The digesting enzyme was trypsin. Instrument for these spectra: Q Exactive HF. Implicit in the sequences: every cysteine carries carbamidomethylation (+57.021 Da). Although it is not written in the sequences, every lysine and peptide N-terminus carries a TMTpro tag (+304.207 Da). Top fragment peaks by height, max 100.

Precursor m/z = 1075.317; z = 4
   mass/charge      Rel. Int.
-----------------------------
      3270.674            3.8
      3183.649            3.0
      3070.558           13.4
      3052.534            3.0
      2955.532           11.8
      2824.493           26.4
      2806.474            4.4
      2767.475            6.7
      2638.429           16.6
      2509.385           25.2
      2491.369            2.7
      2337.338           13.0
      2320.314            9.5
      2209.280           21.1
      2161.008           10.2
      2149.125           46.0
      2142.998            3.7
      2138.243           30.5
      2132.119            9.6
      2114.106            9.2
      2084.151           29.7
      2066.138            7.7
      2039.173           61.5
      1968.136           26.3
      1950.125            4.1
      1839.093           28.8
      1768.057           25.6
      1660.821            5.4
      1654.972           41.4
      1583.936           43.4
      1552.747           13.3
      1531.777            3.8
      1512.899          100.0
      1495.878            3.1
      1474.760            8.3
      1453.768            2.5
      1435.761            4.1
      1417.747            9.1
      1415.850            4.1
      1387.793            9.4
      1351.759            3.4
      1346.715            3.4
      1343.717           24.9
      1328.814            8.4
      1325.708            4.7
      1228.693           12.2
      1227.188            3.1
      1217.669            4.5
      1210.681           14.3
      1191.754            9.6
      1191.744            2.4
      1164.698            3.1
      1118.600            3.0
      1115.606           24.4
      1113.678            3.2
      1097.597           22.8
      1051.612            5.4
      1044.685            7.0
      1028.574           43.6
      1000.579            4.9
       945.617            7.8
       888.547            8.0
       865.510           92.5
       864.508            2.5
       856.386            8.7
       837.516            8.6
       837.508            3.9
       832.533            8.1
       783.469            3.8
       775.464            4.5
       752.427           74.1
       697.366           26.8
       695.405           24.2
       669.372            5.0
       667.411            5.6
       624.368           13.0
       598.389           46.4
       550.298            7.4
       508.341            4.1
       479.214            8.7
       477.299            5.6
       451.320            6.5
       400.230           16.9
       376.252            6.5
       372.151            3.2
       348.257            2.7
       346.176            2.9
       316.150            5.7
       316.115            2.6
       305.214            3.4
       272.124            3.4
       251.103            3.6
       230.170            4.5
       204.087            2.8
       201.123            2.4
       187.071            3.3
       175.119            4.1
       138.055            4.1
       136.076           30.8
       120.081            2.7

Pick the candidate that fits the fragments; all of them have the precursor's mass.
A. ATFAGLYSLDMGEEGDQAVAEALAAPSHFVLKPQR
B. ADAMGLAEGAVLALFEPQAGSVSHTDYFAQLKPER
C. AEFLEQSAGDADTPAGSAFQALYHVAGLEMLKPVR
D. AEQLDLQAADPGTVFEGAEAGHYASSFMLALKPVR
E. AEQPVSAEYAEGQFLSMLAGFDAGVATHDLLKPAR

Chosen: A (ATFAGLYSLDMGEEGDQAVAEALAAPSHFVLKPQR). b and y ion matches: 40 for A, 4 for B, 4 for C, 2 for D and 4 for E.

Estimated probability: 0.99
What each peak is: 175.12 -> y(1); 400.23 -> y(3); 832.53 -> y(4); 945.62 -> y(5); 1044.69 -> y(6); 1191.75 -> y(7); 1328.81 -> y(8); 1415.85 -> y(9); 1512.90 -> y(10); 1583.94 -> y(11); 1654.97 -> y(12); 1768.06 -> y(13); 1839.09 -> y(14); 1968.14 -> y(15); 2039.17 -> y(16); 2138.24 -> y(17); 2209.28 -> y(18); 2337.34 -> y(19); 2509.39 -> y(21); 2638.43 -> y(22); 2767.48 -> y(23); 2824.49 -> y(24); 2955.53 -> y(25); 3070.56 -> y(26); 3183.65 -> y(27); 3270.67 -> y(28); 376.25 -> b(1); 477.30 -> b(2); 624.37 -> b(3); 695.41 -> b(4); 752.43 -> b(5); 865.51 -> b(6); 1028.57 -> b(7); 1115.61 -> b(8); 1228.69 -> b(9); 1343.72 -> b(10); 1474.76 -> b(11); 1531.78 -> b(12); 1660.82 -> b(13); 2161.01 -> b(18); 1495.88 -> y(10)-NH3; 783.47 -> y(11)-H2O++; 1950.13 -> y(15)-H2O; 2320.31 -> y(19)-NH3; 2491.37 -> y(21)-H2O; 2806.47 -> y(24)-H2O; 3052.53 -> y(26)-H2O; 1097.60 -> b(8)-H2O; 1210.68 -> b(9)-H2O; 1325.71 -> b(10)-H2O; 2143.00 -> b(18)-H2O; 348.26 -> a(1); 667.41 -> a(4); 837.52 -> a(6); 1000.58 -> a(7); 187.07 -> internal-GE; 201.12 -> internal-SL; 251.10 -> internal-YS; 272.12 -> internal-AEA; 316.12 -> internal-GEE; 316.15 -> internal-SLD; 372.15 -> internal-GDQA; 479.21 -> internal-YSLD; 120.08 -> imm(F); 136.08 -> imm(Y); 305.21 -> cleaved tag